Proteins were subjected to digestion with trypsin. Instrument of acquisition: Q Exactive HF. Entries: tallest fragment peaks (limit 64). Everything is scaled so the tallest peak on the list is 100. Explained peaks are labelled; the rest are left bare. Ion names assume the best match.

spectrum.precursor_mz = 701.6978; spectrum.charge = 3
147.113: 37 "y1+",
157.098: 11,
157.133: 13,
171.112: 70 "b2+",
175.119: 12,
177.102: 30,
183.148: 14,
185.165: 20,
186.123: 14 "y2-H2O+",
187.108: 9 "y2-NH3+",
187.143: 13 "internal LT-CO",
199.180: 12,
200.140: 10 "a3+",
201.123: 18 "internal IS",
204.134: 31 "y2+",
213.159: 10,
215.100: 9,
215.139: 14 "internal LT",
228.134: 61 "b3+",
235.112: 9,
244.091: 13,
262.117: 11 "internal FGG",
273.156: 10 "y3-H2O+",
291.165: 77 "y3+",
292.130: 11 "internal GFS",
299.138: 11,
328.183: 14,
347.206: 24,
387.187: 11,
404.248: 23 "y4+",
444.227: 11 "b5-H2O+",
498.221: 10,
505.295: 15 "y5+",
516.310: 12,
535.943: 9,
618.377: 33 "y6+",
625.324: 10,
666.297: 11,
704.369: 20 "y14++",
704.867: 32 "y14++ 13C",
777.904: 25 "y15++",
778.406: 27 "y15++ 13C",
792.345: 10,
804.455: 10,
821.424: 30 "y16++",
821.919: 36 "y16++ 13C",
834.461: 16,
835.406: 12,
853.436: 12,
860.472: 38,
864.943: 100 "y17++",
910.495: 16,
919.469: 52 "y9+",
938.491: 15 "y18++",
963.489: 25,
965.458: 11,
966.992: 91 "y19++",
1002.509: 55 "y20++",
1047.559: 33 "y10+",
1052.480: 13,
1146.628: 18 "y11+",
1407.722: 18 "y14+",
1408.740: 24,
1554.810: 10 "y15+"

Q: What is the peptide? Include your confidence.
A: VAGFSSFGGFVKGEDLTISGK
Confidence: confident

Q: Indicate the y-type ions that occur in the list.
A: y1, y2, y3, y4, y5, y6, y9, y10, y11, y14, y15, y16, y17, y18, y19 and y20.

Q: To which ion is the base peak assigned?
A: For m/z 864.943, the assignment is y17++: the last 17 residues (SSFGGFVKGEDLTISGK), charge 2+.

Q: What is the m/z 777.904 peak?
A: The identity of the m/z 777.904 peak is y15++: the last 15 residues (FGGFVKGEDLTISGK), charge 2+.

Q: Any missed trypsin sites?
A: n = 1; after K12.